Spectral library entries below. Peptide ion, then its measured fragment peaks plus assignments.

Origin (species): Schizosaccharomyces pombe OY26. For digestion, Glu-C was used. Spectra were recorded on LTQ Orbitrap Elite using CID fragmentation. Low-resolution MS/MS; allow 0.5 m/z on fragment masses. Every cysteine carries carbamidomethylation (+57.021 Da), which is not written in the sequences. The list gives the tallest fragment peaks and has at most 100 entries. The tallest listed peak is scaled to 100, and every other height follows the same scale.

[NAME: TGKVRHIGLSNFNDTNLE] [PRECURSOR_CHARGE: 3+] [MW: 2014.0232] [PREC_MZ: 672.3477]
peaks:
261.10 : 4 "y_2"
313.24 : 1
340.06 : 1
396.99 : 2
425.52 : 1
459.39 : 1
470.25 : 1
476.20 : 2
482.01 : 4 "b_9^2"
508.13 : 1
514.16 : 5
515.28 : 1
516.44 : 1
525.53 : 2
527.31 : 1
530.74 : 2
532.59 : 1
535.61 : 2
536.32 : 3
540.99 : 2
542.04 : 9
547.46 : 2
548.13 : 6
551.00 : 1
556.51 : 1
558.77 : 1
559.49 : 2
564.84 : 3
565.93 : 2
568.34 : 1
571.09 : 5
574.31 : 7
579.60 : 4
580.21 : 14
582.41 : 7 "b_11^2"
585.48 : 2
586.21 : 12
590.72 : 2
591.59 : 1
596.85 : 2
600.05 : 1
602.82 : 8
606.11 : 2
608.74 : 6
610.21 : 2
612.15 : 5
614.13 : 2
617.25 : 2
617.94 : 11
619.51 : 1
623.64 : 56 "b_17^3"
624.64 : 2
625.56 : 2
627.19 : 1
628.09 : 2
629.20 : 3
630.50 : 1
634.85 : 3
636.47 : 1
640.64 : 3
642.00 : 1
643.32 : 1
645.67 : 2
646.55 : 1
712.56 : 1
713.42 : 15
753.97 : 1
762.06 : 5
770.41 : 14 "b_14^2"
771.22 : 18
790.22 : 1
791.34 : 2
792.46 : 2 "b_7"
799.14 : 3
803.47 : 2
804.62 : 1
812.49 : 13
820.99 : 10 "b_15^2"
821.86 : 8
827.23 : 1
829.57 : 1
830.43 : 1
838.42 : 1
841.94 : 1
846.58 : 2
856.12 : 2
860.53 : 1
861.33 : 2
868.02 : 1
868.73 : 1
869.74 : 16
877.79 : 13 "b_16^2"
878.57 : 100
916.89 : 1
917.96 : 1
920.47 : 1
921.49 : 2
926.35 : 9
935.01 : 47
Assignment confidence: confident

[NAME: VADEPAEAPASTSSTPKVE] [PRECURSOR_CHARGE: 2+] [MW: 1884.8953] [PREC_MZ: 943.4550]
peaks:
286.15 : 2
298.13 : 2
325.21 : 2
351.42 : 2
369.23 : 6
370.36 : 2
375.40 : 1
387.41 : 2 "a_4"
397.26 : 2
415.14 : 2 "b_4"
438.27 : 2
466.51 : 1
468.46 : 3 "y_9^2"
472.31 : 19 "y_4"
473.47 : 4 "y_4 13C"
480.27 : 3
537.27 : 5
538.18 : 2
539.36 : 2
565.41 : 3 "b_6-18"
573.53 : 2 "y_5"
579.27 : 3
583.36 : 3 "b_6"
595.45 : 4
597.45 : 2
608.25 : 6
609.45 : 2
613.34 : 3
614.50 : 3
632.45 : 2
636.57 : 2
654.57 : 2
660.37 : 2 "y_6"
663.05 : 4
667.58 : 2
684.35 : 3 "a_7"
685.41 : 1
694.38 : 3 "b_7-18"
712.37 : 7 "b_7"
713.47 : 2 "b_7 13C"
719.07 : 2
727.36 : 2
727.96 : 3
736.67 : 31 "y_15^2"
738.56 : 2
747.42 : 9 "y_7"
748.47 : 3 "y_7 13C"
755.48 : 2 "a_8"
765.41 : 3 "b_8-18"
783.39 : 12 "b_8"
784.33 : 3 "b_8 13C"
801.33 : 3
848.60 : 6 "y_8"
849.71 : 3 "y_8 13C"
857.62 : 2
870.16 : 4
899.47 : 2
956.59 : 7
957.79 : 3
1000.49 : 2
1006.52 : 2
1007.87 : 1
1027.72 : 2
1067.61 : 5
1068.59 : 2
1085.63 : 4 "y_11-18"
1086.76 : 2
1103.64 : 100 "y_11"
1104.64 : 47 "y_11 13C"
1105.60 : 4
1109.13 : 1
1110.24 : 2
1113.60 : 2
1138.59 : 2
1139.76 : 2
1156.59 : 1
1157.90 : 2
1174.71 : 40 "y_12"
1175.73 : 23 "y_12 13C"
1208.65 : 1
1226.85 : 3
1227.52 : 2
1228.84 : 3
1303.80 : 11 "y_13"
1304.84 : 6 "y_13 13C"
1324.77 : 2
1325.79 : 3
1374.87 : 4 "y_14"
1375.71 : 2 "y_14 13C"
1378.66 : 3
1379.82 : 2
1396.77 : 4 "b_15-18"
1397.74 : 3 "b_15-18 13C"
1414.76 : 7 "b_15"
1415.87 : 6 "b_15 13C"
1416.82 : 1
1436.01 : 2
1471.88 : 27 "y_15"
1472.86 : 24 "y_15 13C"
1474.22 : 3
Assignment confidence: confident

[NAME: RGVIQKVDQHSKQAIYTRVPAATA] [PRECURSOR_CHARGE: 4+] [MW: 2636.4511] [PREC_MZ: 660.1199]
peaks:
244.13 : 1
382.57 : 2
391.26 : 2
426.24 : 1
430.33 : 2
448.89 : 3
459.96 : 2
495.23 : 1
496.55 : 3
502.46 : 3
513.45 : 2
517.17 : 1
520.02 : 2
520.79 : 1
526.10 : 7
529.30 : 1
548.52 : 2
552.35 : 1
554.40 : 10 "b_5"
555.43 : 1 "b_5 13C"
557.48 : 1
558.08 : 4
563.45 : 5
564.08 : 21 "b_15^3"
567.54 : 2
569.57 : 2
571.28 : 1
572.71 : 2
577.25 : 2
581.59 : 6
588.45 : 1
590.48 : 1
595.05 : 6
605.92 : 2
607.24 : 3
607.87 : 3
608.95 : 6
612.23 : 2
612.96 : 16
615.78 : 1
618.24 : 7
622.90 : 5
624.93 : 3
626.22 : 4
627.08 : 15
629.38 : 3
631.00 : 5
631.67 : 1
633.59 : 13
682.40 : 2 "b_6"
683.69 : 2
685.32 : 1
688.81 : 4
689.83 : 3
693.01 : 1
698.71 : 1
704.25 : 9
727.87 : 5
730.97 : 1
736.06 : 1
737.22 : 20 "b_19^3"
744.19 : 3
745.55 : 3
752.98 : 2
759.50 : 2
763.37 : 2
768.30 : 3
769.32 : 2
776.53 : 2
781.62 : 3 "b_7"
784.13 : 3
787.03 : 6
788.69 : 2
789.56 : 1
792.47 : 2
793.14 : 26 "b_21^3"
794.92 : 1
804.88 : 1
807.48 : 6 "y_15^2"
811.12 : 7
816.15 : 4
816.85 : 100 "b_22^3"
818.18 : 4
829.39 : 2
835.99 : 3
843.82 : 3
844.55 : 13
845.66 : 2
850.44 : 22 "b_23^3"
851.54 : 2
860.44 : 2
896.46 : 4 "b_8"
897.47 : 2 "b_8 13C"
929.09 : 1
931.43 : 3
932.45 : 2
949.46 : 6 "y_9"
950.43 : 3 "y_9 13C"
951.45 : 1
1104.75 : 1
Assignment confidence: confident

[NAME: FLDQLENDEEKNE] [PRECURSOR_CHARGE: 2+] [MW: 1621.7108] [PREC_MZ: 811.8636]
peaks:
245.18 : 9
376.23 : 24 "b_3"
390.09 : 22 "y_3"
461.38 : 9
501.36 : 11
504.19 : 12 "b_4"
519.13 : 10 "y_4"
591.29 : 9
599.19 : 12
600.21 : 9
617.36 : 23 "b_5"
626.87 : 14
640.90 : 23
648.25 : 17 "y_5"
656.59 : 9
664.28 : 9
665.25 : 10
672.80 : 13
694.46 : 14
698.06 : 12
701.50 : 11
702.49 : 13
706.92 : 10
707.92 : 20
712.82 : 22
714.53 : 44
715.32 : 9
716.32 : 14
721.08 : 9
725.18 : 10
728.25 : 13
729.37 : 29
730.32 : 33
738.87 : 60
740.12 : 9
741.57 : 9
745.46 : 12
746.44 : 53 "b_6"
747.46 : 13 "b_6 13C"
753.30 : 10
763.04 : 21
764.20 : 13
765.22 : 10
767.24 : 13
768.84 : 51
772.07 : 9
777.44 : 15
780.46 : 18
782.32 : 13
822.61 : 10
827.53 : 12
859.39 : 15
860.29 : 40 "b_7"
861.51 : 11
865.98 : 18
877.57 : 28 "y_7"
878.52 : 10 "y_7 13C"
887.66 : 15
896.28 : 11
897.54 : 12
911.67 : 11
913.91 : 11
923.41 : 24
939.99 : 13
944.80 : 9
950.19 : 10
956.63 : 11
971.39 : 12
973.32 : 11
974.46 : 10
975.44 : 19 "b_8"
976.54 : 10 "b_8 13C"
979.31 : 11
987.91 : 44
988.63 : 9
989.38 : 25
996.46 : 11
1006.30 : 39 "y_8"
1007.35 : 26 "y_8 13C"
1022.51 : 11
1043.33 : 9
1052.48 : 100
1088.81 : 8
1100.31 : 15
1101.64 : 16
1102.52 : 12
1103.40 : 9
1104.53 : 22 "b_9"
1109.15 : 90
1119.51 : 18 "y_9"
1152.66 : 11
1215.50 : 9 "b_10-18"
1216.72 : 10
1217.51 : 10
1233.56 : 38 "b_10"
1234.66 : 14 "b_10 13C"
1345.61 : 9
1361.55 : 17 "b_11"
1362.68 : 26 "y_11"
1363.79 : 19 "y_11 13C"
Assignment confidence: confident

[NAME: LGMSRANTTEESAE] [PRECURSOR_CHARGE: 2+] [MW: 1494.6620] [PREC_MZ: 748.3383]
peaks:
306.05 : 12 "y_3"
310.00 : 8
328.08 : 16
346.10 : 9
371.13 : 7 "b_4-18"
381.13 : 7
399.26 : 18
417.32 : 9
435.12 : 14 "y_4"
448.82 : 7
457.20 : 8
486.30 : 8
500.12 : 17
504.34 : 7
510.97 : 9
518.29 : 10
521.50 : 9
522.45 : 24
528.26 : 12 "b_5-17"
530.28 : 15
531.09 : 10
534.11 : 9
534.94 : 7
542.10 : 9
543.54 : 8
545.29 : 19 "b_5"
546.33 : 12
547.32 : 8
548.13 : 7
556.23 : 10
564.40 : 15
565.44 : 23
569.66 : 13
573.76 : 25
578.19 : 21
581.89 : 9
583.78 : 27
587.06 : 36
588.48 : 7 "a_6"
590.99 : 10
592.04 : 35
595.55 : 13
596.19 : 22
599.39 : 8 "b_6-17"
600.36 : 39
601.27 : 17
602.17 : 7
607.73 : 11
609.25 : 20
612.46 : 20
613.47 : 13
616.40 : 40 "b_6"
617.26 : 20 "b_6 13C"
618.19 : 8
619.19 : 7
621.35 : 49
622.08 : 25
626.08 : 10
628.88 : 7
630.47 : 100
634.54 : 15
638.74 : 9
639.46 : 59 "b_12^2"
643.56 : 26
648.03 : 44
649.05 : 7
652.12 : 22
656.56 : 25
657.19 : 86
657.94 : 10
665.24 : 24 "y_6"
666.11 : 80
674.27 : 7
674.94 : 15
702.43 : 15
713.16 : 9
714.41 : 9
715.27 : 7
721.52 : 12
756.46 : 8
813.38 : 8 "b_8-18"
814.30 : 14
831.44 : 74 "b_8"
832.42 : 23 "b_8 13C"
870.45 : 8
871.40 : 8
888.34 : 8
889.28 : 12
914.49 : 15 "b_9-18"
915.46 : 11
932.49 : 70 "b_9"
933.62 : 20 "b_9 13C"
971.45 : 8
1061.48 : 77 "b_10"
1062.77 : 32
1077.34 : 9
1190.54 : 66 "b_11"
1191.57 : 37 "b_11 13C"
1194.46 : 8 "y_11"
1277.63 : 22 "b_12"
Assignment confidence: confident